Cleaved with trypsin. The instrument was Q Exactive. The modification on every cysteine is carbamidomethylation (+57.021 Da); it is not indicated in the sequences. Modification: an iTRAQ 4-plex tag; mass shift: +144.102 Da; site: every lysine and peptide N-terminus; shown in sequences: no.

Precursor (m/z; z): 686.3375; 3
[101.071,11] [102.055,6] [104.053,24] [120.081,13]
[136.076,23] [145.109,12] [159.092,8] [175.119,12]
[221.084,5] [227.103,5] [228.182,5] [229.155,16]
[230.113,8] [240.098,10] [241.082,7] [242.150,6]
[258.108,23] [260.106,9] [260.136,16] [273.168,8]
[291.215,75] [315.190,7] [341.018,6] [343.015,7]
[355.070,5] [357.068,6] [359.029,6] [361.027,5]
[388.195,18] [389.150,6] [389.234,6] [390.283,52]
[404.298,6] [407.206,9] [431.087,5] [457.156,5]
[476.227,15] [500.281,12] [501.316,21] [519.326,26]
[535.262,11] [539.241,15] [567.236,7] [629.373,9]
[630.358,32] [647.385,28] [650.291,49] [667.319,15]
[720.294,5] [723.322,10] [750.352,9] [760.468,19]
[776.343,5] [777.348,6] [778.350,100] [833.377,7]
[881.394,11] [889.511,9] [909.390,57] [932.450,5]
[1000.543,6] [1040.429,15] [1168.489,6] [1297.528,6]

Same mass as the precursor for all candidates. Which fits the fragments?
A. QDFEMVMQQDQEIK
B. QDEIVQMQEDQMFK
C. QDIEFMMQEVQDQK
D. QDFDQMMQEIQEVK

Pick D, QDFDQMMQEIQEVK.

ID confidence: confident
Assignments:
mz,ion
101.071,Imm-Q
102.055,Imm-E
104.053,Imm-M
120.081,Imm-F
145.109,cleaved tag
230.113,QE-CO internal
240.098,QE-H2O internal
242.150,IQ internal
258.108,QE internal
260.106,QM internal
273.168,b1+
291.215,y1+
315.190,y4-H2O++
388.195,b2+
389.150,MQE internal
390.283,y2+
500.281,y7-H2O++
501.316,y3-H2O+
519.326,y3+
535.262,b3+
629.373,y4-H2O+
630.358,y4-NH3+
647.385,y4+
650.291,b4+
750.352,a5+
760.468,y5+
778.350,b5+
881.394,a6+
889.511,y6+
909.390,b6+
1000.543,y7-NH3+
1040.429,b7+
1168.489,b8+
1297.528,b9+